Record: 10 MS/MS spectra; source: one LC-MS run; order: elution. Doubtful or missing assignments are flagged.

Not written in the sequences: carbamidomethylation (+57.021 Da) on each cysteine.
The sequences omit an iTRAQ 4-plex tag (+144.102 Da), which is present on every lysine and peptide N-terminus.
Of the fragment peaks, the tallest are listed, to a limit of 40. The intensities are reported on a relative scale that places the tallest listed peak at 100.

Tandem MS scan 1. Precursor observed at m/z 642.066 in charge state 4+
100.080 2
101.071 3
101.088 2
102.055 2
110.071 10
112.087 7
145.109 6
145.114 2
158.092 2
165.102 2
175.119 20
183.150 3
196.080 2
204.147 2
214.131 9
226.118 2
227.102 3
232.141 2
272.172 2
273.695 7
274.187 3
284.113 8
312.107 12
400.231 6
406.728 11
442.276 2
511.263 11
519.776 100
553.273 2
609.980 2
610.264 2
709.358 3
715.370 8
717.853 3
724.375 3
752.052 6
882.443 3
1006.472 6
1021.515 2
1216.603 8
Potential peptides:
  S[Phospho]PITTNHRPSPDPEQQRPQR, probability 0.25
  SPITT[Phospho]NHRPSPDPEQQRPQR, probability 0.25
  SPITTNHRPS[Phospho]PDPEQQRPQR, probability 0.20
  SPIT[Phospho]TNHRPSPDPEQQRPQR, probability 0.20
Marked peaks for the leading candidate:
Q immonium: 101.071
E immonium: 102.055
H immonium: 110.071
R-NH3 immonium: 112.087
whole tag: 145.109
y1-NH3: 158.092
y1: 175.119
internal PQ: 226.118
internal PE: 227.102
a1: 284.113
b1: 312.107
y3: 400.231
y6^2: 406.728
y8-NH3^2: 511.263
y8^2: 519.776
b12-H3PO4^2: 715.370
y12^2: 717.853
y19^3: 752.052
y8-NH3: 1021.515

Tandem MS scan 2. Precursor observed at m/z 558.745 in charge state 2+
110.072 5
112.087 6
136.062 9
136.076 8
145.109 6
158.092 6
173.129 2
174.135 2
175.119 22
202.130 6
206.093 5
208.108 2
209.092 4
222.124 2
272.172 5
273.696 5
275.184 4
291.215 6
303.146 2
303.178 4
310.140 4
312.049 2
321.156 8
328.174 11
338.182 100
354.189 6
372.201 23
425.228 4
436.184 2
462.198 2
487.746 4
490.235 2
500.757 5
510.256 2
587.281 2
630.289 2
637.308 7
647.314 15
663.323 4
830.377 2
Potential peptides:
  GTS[Phospho]PPDYR, probability 0.99
Marked peaks:
R-NH3 immonium: 112.087
Y immonium: 136.076
whole tag: 145.109
y1-NH3: 158.092
a1: 174.135
y1: 175.119
b1: 202.130
a2: 275.184
b2: 303.178
internal PPD: 310.140
y2-NH3: 321.156
y2: 338.182
b3-H3PO4: 372.201
y3-NH3: 436.184
y5-NH3: 630.289
y5: 647.314

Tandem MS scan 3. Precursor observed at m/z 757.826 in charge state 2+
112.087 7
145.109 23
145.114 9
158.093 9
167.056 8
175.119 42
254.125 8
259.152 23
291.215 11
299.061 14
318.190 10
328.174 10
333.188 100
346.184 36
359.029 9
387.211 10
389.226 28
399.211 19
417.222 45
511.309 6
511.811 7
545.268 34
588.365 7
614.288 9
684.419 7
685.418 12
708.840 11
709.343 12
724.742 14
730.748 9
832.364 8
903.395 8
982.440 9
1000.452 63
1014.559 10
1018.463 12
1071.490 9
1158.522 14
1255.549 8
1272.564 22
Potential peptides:
  NSAPASMS[Phospho]PDGTR, probability 0.95
Marked peaks:
R-NH3 immonium: 112.087
whole tag: 145.109
y1-NH3: 158.093
y1: 175.119
b1: 259.152
a2: 318.190
b2-H2O: 328.174
y3: 333.188
b2: 346.184
a3: 389.226
b3-H2O: 399.211
b3: 417.222
y5: 545.268
y6-H3PO4: 614.288
precursor-H3PO4^2: 708.840
precursor-H3PO4^2+i: 709.343
y8-H3PO4: 832.364
y9-H3PO4: 903.395
y10-H3PO4: 1000.452
y11-H3PO4: 1071.490
y12-H3PO4: 1158.522

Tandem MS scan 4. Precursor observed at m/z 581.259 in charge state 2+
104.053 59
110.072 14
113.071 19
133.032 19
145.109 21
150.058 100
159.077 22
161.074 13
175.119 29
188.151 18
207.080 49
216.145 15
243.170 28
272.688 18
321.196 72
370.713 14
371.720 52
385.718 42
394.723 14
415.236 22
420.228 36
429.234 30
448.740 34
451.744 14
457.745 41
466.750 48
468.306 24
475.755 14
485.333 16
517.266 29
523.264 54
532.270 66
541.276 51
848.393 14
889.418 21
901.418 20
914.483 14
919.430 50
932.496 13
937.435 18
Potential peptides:
  ALRSS[Phospho]ESGM, probability 0.90
  ALRS[Phospho]SESGM, probability 0.05
Marked peaks for the leading candidate:
M immonium: 104.053
whole tag: 145.109
y1: 150.058
a1: 188.151
y2: 207.080
b1: 216.145
b5-H3PO4^2: 321.196
b6-H3PO4^2: 385.718
b7-H3PO4^2: 429.234
b8-H3PO4^2: 457.745
b3-NH3: 468.306
b3: 485.333
precursor-H3PO4^2: 532.270
y8-H3PO4: 848.393
b8-H3PO4: 914.483
b7-H2O: 937.435

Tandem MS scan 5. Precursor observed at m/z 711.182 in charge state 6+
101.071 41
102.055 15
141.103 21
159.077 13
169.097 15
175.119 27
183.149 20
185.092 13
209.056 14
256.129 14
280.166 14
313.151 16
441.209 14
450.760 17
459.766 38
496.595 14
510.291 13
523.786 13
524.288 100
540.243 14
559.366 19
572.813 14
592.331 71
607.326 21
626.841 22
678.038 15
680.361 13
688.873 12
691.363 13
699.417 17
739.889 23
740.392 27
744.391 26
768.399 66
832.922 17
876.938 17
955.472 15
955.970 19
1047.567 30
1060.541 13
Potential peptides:
  KANSTQEPSQQPASSGASPLSASEGPES[Phospho]PGSSRPSVAGLR, probability 0.90
Marked peaks:
Q immonium: 101.071
E immonium: 102.055
internal PA-CO: 141.103
internal AS: 159.077
internal PA: 169.097
y1: 175.119
internal PS: 185.092
internal PAS: 256.129
internal PSQ: 313.151
internal PSQQ: 441.209
b6-H2O^2: 450.760
b6^2: 459.766
b7^2: 524.288
b8^2: 572.813
y12^2: 592.331
b9-H2O^2: 607.326
y13-H3PO4^2: 626.841
b10^2: 680.361
y14-H3PO4^2: 691.363
y7: 699.417
y15-H3PO4^2: 739.889
y15-H3PO4^2+i: 740.392
b11^2: 744.391
y16-H3PO4^2: 768.399
y17-H3PO4^2: 832.922
y20-H3PO4^2: 955.472
y20-H3PO4^2+i: 955.970
b7: 1047.567
y22-H3PO4^2: 1060.541

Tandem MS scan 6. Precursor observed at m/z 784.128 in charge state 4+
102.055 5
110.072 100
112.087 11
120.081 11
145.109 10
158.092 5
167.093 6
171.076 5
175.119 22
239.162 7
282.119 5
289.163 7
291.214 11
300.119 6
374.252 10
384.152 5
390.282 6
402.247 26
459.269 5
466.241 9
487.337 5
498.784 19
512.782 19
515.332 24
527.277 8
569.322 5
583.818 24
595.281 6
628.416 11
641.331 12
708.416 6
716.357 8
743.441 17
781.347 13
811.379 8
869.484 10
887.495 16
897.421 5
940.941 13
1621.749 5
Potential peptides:
  GSIILDSGHLSTASS[Phospho]SDDLKGEEGSFR, probability 0.25
  GSIILDSGHLSTAS[Phospho]SSDDLKGEEGSFR, probability 0.25
  GSIILDSGHLSTASSS[Phospho]DDLKGEEGSFR, probability 0.25
  GSIILDSGHLS[Phospho]TASSSDDLKGEEGSFR, probability 0.15
Marked peaks for the leading candidate:
E immonium: 102.055
H immonium: 110.072
R-NH3 immonium: 112.087
F immonium: 120.081
whole tag: 145.109
y1-NH3: 158.092
y1: 175.119
internal SGH: 282.119
b2: 289.163
a3: 374.252
b3: 402.247
internal KGE: 459.269
y4: 466.241
a4: 487.337
b9^2: 512.782
b4: 515.332
y8^2: 527.277
b10^2: 569.322
y9^2: 583.818
y5: 595.281
b5: 628.416
y10^2: 641.331
b6: 743.441
y7: 781.347
b8-H2O: 869.484
b8: 887.495

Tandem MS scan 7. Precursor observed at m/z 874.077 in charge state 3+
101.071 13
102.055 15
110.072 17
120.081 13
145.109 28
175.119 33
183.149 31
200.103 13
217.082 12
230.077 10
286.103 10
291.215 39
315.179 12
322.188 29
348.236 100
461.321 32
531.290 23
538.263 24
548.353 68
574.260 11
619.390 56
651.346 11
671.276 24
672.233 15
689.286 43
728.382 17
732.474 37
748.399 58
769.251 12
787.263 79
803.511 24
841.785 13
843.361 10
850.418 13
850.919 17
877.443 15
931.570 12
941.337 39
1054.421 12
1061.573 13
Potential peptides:
  TS[Phospho]GSDDPGLSSSTDSAQALASLGK, probability 0.55
  TSGS[Phospho]DDPGLSSSTDSAQALASLGK, probability 0.25
  T[Phospho]SGSDDPGLSSSTDSAQALASLGK, probability 0.15
Marked peaks for the leading candidate:
Q immonium: 101.071
whole tag: 145.109
internal AQ: 200.103
internal TD: 217.082
y1: 291.215
b2-H3PO4: 315.179
y2: 348.236
y3: 461.321
y4: 548.353
b5-H3PO4: 574.260
y5: 619.390
b5: 672.233
b6-H3PO4: 689.286
y6: 732.474
b6-H2O: 769.251
b6: 787.263
y7: 803.511
b8-H3PO4: 843.361
y8: 931.570
b8: 941.337
b9: 1054.421

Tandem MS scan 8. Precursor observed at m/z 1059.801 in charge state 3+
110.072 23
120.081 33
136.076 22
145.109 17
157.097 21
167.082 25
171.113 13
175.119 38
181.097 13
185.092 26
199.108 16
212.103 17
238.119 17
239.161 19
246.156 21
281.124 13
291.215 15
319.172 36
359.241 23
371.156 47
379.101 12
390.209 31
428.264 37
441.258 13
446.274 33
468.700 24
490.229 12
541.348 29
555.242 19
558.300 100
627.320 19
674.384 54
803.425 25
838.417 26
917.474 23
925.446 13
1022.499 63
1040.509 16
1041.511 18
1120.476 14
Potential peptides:
  TISIDENM[Oxidation]EPSPTGDFYPSPNS[Phospho]PAAGSR, probability 0.99
Marked peaks:
F immonium: 120.081
Y immonium: 136.076
whole tag: 145.109
internal PS-CO: 157.097
internal PS-H2O: 167.082
internal PT-CO: 171.113
y1: 175.119
internal PT-H2O: 181.097
internal PS: 185.092
internal PT: 199.108
internal PN: 212.103
b1: 246.156
y3: 319.172
b2: 359.241
internal PTGD: 371.156
internal PNS[Phospho]: 379.101
y4: 390.209
b3-H2O: 428.264
b3: 446.274
y9^2: 468.700
b4-H2O: 541.348
internal PSPTGD: 555.242
y6: 558.300
y7-H3PO4: 627.320
b5: 674.384
b6: 803.425
y9-H3PO4: 838.417
b7: 917.474
y10-H3PO4: 925.446
y11-H3PO4: 1022.499
y11: 1120.476

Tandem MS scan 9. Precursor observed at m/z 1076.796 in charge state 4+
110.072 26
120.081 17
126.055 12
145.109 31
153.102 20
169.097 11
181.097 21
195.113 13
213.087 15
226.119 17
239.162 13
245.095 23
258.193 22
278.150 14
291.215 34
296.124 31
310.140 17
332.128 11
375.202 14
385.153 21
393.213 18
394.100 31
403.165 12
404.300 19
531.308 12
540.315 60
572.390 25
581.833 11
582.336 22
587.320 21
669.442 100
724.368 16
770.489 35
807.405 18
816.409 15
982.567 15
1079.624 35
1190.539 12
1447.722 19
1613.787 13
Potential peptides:
  IPQEPRPSPEGDPSPPPPPTPM[Oxidation]SALVPDT[Phospho]PPDTPPALK, probability 0.60
  IPQEPRPSPEGDPS[Phospho]PPPPPTPM[Oxidation]SALVPDTPPDTPPALK, probability 0.20
  IPQEPRPSPEGDPSPPPPPT[Phospho]PM[Oxidation]SALVPDTPPDTPPALK, probability 0.05
Marked peaks for the leading candidate:
whole tag: 145.109
internal PA: 169.097
internal PP: 195.113
internal DP: 213.087
internal PQ: 226.119
internal PM[Oxidation]: 245.095
b1: 258.193
y1: 291.215
internal PPD: 310.140
internal PM[Oxidation]S: 332.128
internal PPPT: 393.213
internal PDT[Phospho]: 394.100
internal PM[Oxidation]SA: 403.165
y2: 404.300
y9-H2O^2: 531.308
y9^2: 540.315
y4: 572.390
y10-H3PO4^2: 581.833
internal PPPPPT: 587.320
y5: 669.442
b12^2: 724.368
y6: 770.489
b14-H2O^2: 807.405
b14^2: 816.409
y8: 982.567
y9: 1079.624
b12: 1447.722

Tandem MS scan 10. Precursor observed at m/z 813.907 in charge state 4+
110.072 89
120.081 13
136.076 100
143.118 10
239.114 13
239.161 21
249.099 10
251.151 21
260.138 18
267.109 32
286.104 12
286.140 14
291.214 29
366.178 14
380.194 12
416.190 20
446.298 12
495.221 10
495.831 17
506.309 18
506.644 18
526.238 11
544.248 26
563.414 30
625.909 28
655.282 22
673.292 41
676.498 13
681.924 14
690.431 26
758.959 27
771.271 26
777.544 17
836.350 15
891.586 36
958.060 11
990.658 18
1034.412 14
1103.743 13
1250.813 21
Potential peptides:
  DSS[Phospho]QEYTDSTGIDLHEFLVNTLKK, probability 0.60
  DS[Phospho]SQEYTDSTGIDLHEFLVNTLKK, probability 0.40
Marked peaks for the leading candidate:
H immonium: 110.072
F immonium: 120.081
Y immonium: 136.076
internal HE-CO: 239.114
internal HE-H2O: 249.099
internal LH: 251.151
b1: 260.138
internal HE: 267.109
internal GID: 286.140
y1: 291.214
internal DLH: 366.178
internal LHE: 380.194
b3-H3PO4: 416.190
y5^2: 446.298
internal DLHE: 495.221
y6^2: 495.831
y10^3: 506.309
y10^3+i: 506.644
b4-H3PO4: 544.248
y2: 563.414
y8^2: 625.909
b5-H3PO4: 673.292
y3: 676.498
y9-NH3^2: 681.924
y9^2: 690.431
y10^2: 758.959
b5: 771.271
y4: 777.544
b6-H3PO4: 836.350
y5: 891.586
y6: 990.658
y7: 1103.743
y8: 1250.813

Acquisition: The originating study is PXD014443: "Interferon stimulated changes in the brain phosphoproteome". The sample derives from Mus musculus. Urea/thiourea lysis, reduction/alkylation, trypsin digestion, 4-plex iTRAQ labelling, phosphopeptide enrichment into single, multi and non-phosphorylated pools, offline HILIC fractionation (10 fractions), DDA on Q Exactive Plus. Recorded for this sample: material: primary astrocytes; extract: singly phosphorylated peptides; fraction: 2. Proteins were digested with trypsin.